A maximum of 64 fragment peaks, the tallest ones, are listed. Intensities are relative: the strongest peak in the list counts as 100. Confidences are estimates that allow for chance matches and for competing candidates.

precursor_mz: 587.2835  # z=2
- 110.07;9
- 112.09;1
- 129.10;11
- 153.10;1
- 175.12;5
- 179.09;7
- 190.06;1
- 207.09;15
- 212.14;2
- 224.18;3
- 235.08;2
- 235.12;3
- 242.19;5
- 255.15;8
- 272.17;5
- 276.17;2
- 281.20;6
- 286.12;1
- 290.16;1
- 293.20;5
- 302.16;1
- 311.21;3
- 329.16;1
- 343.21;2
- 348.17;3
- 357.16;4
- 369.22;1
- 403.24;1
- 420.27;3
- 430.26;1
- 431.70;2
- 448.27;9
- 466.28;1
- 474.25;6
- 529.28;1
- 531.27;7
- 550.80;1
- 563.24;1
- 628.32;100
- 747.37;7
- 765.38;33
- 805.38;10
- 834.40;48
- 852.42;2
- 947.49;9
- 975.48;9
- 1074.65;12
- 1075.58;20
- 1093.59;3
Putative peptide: KLS(ph)HPGMAPR
Estimated confidence: high
PTMs: phosphorylation on S3; Calculated mass: 1172.5526 Da; Mass error: -0.1 ppm; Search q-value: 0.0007; Protein match: Protein kinase C (A0A913WPP8); Organism: Exaiptasia diaphana; Order not shown by the fragments: K1-L2
Explained peaks: 110.07 is immonium H, 112.09 is immonium R-17, 175.12 is y1, 224.18 is b2-18, 235.12 is HP internal, 242.19 is b2, 255.15 is y2-17, 272.17 is y2, 286.12 is PGM internal, 311.21 is b3-98, 343.21 is y3, 357.16 is PGMA internal, 448.27 is b4-98, 474.25 is y4, 531.27 is y5, 628.32 is y6, 765.38 is y7, 834.40 is y8-98, 947.49 is y9-98

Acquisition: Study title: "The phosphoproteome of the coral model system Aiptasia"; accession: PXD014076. Sample species: Exaiptasia diaphana. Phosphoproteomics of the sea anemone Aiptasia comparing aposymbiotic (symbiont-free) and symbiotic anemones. Recorded for this sample: material: whole anemones; extract: TiO2 phosphopeptide enrichment after high pH fractionation. Proteins were subjected to digestion with trypsin. Fragments with a clear isotope pattern were recalculated as singly charged ions.